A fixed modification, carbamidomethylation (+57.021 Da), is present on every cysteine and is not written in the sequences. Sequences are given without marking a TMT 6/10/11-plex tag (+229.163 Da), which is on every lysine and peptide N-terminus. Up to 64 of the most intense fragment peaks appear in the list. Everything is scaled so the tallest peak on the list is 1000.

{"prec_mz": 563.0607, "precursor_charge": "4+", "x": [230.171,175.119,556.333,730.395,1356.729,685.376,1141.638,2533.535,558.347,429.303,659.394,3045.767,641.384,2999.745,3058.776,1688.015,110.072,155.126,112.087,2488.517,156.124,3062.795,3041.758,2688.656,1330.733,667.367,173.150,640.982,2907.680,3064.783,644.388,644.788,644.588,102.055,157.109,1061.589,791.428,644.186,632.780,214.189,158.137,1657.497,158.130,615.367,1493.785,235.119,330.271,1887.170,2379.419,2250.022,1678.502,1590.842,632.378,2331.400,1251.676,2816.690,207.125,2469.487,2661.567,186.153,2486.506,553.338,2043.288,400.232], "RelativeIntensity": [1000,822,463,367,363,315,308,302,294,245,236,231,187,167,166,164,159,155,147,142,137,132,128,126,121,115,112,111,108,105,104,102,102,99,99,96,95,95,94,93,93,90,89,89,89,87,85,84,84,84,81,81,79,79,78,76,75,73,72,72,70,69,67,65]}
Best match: LSQTPHSQPPRPGTCK (90%)
PTMs: only the fixed ones
Mass error: -0.7 ppm
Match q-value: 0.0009
Source protein: Death domain-associated protein 6 (DAXX, Q9UER7)
Neutral mass: 2248.214 Da
Stretches of unproven order: L1-Q3, S7-Q8, P9-R11, P12-K16
Fragment matches: 110.072 is H immonium, 112.087 is R-NH3 immonium, 230.171 is intact tag, 558.347 is b3, 641.384 is b4-H2O, 659.394 is b4, 791.428 is y5, 1141.638 is y8, 1251.676 is y9-H2O, 1356.729 is y10, 1493.785 is y11, 1590.842 is y12

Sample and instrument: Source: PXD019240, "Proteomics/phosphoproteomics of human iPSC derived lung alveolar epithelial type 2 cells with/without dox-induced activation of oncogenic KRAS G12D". The material is from Homo sapiens. Recorded for this sample: strain: iPSC line with NKX2-1 GFP and SFTPC tdTomato reporters; material: iPSC-derived alveolar epithelial type 2 cells; genotype: doxycycline-inducible KRAS G12D in AAVS1; extract: whole proteome; tmt mix: doxycycline vs vehicle. Proteins were subjected to digestion with trypsin. Tandem mass spectra were obtained on Q Exactive HF-X. Fragment peaks have been charge-reduced to 1+ wherever their charge could be determined.